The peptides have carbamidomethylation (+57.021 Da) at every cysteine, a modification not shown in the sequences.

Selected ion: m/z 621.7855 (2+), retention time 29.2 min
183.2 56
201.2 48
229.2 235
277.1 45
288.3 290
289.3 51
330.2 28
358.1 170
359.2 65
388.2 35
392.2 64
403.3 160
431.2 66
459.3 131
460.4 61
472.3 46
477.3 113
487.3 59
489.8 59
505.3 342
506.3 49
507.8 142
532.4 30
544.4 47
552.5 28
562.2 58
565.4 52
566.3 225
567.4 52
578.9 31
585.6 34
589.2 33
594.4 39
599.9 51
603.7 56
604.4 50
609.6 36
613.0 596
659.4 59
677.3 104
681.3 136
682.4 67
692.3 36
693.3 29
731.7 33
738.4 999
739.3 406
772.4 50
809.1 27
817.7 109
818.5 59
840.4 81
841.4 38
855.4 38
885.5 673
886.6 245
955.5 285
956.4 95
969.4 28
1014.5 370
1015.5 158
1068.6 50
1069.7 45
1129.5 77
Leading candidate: LDEFGDYDLR 99%
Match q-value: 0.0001
Precursor neutral mass: 1241.556 Da
Ion assignments:
| m/z | ion |
|---|---|
| 738.4 | y6 |
| 885.5 | y7 |
| 613.0 | precursor-H2O(2+) |
| 739.3 | y6 13C |
| 1014.5 | y8 |
| 505.3 | b4 |
| 288.3 | y2 |
| 955.5 | b8 |
| 886.6 | y7 13C |
| 229.2 | b2 |
| 566.3 | y4 |
| 358.1 | b3 |
| 403.3 | y3 |
| 1015.5 | y8 13C |
| 507.8 | y8(2+) |
| 681.3 | y5 |
| 477.3 | a4 |
| 677.3 | b6 |
| 956.4 | b8 13C |
| 840.4 | b7 |
| 1129.5 | y9 |
| 682.4 | y5 13C |
| 487.3 | b4-H2O |
| 659.4 | b6-H2O |
| 562.2 | b5 |
| 567.4 | y4 13C |
| 565.4 | y9(2+) |
| 1068.6 | b9 |
| 506.3 | b4 13C |
| 201.2 | a2 |
| 544.4 | b5-H2O |
| 841.4 | b7 13C |
| 330.2 | a3 |

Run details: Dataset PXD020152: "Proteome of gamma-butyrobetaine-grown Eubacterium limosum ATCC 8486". Origin (species): Eubacterium limosum. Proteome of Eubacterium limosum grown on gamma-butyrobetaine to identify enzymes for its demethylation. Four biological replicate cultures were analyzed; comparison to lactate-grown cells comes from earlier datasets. The sample: strain: ATCC 8486; genome: CP019962.1; material: cells; treatment: gamma-butyrobetaine as growth substrate; dose: 50 mM; medium: defined anaerobic low salt medium. For digestion, trypsin was used. For these measurements the instrument was Orbitrap Fusion. Fragment tolerance: 0.5 m/z.